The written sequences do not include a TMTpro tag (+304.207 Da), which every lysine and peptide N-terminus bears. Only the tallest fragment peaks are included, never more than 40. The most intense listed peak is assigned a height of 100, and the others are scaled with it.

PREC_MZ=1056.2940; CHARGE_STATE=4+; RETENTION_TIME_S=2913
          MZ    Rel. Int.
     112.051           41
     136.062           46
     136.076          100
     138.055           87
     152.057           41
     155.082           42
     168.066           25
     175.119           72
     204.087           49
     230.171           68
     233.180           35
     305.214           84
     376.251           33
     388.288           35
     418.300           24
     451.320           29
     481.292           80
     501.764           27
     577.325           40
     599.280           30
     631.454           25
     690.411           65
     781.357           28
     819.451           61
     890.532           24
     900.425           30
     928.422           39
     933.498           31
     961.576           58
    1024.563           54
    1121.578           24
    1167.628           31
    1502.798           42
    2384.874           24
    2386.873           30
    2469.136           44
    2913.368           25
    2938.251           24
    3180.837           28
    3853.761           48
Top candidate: ASNLENSTYDLYTIPKDADSQNPDAPEGKR, strong
Calculated monoisotopic mass: 4221.1647 Da
Cleavages seen: 10 of 29
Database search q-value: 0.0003
Protein match: Coatomer subunit alpha (COPA, P53621)
Location: 383-412
Residues the ladder does not order: S2-N3, S7-T8, Y9-D19, S20-D24, P26-K29
Matched peaks: 136.076 -> immonium Y | 175.119 -> y1+ | 305.214 -> tag ion | 376.251 -> b1+ | 481.292 -> y6++ | 577.325 -> b3+ | 690.411 -> b4+ | 819.451 -> b5+ | 890.532 -> y5+ | 933.498 -> b6+ | 961.576 -> y6+ | 1121.578 -> b8+ | 1502.798 -> y11+

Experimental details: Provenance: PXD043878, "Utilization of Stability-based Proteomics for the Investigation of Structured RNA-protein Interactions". The material is from Homo sapiens. LNCaP nuclear lysates treated with RNA ligands; SPROX, TPP or triple helix pulldown; iFASP digestion, TMT 16-plex labelling, offline C18 cleanup; LC-MS/MS on Orbitrap Exploris 480. Recorded for this sample: strain: LNCaP; material: nuclear lysate. Digest: trypsin. Precursors were fragmented using HCD; instrument: Orbitrap Exploris 480.